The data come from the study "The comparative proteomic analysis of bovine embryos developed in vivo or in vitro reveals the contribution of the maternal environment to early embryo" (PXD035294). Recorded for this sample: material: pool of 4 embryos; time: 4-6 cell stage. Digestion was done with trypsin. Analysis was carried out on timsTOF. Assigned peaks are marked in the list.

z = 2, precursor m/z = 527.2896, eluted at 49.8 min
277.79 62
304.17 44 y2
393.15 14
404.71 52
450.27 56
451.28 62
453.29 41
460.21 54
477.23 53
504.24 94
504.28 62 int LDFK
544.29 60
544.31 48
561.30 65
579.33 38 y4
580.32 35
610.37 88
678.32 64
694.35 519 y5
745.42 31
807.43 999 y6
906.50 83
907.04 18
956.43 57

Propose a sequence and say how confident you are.
VFLDFKER [very likely]

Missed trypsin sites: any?
The count is 1, after K6.

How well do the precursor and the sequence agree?
The theoretical value, m/z 527.2900, yields a relative error of -0.8 ppm.

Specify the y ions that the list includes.
y2, y4, y5 and y6.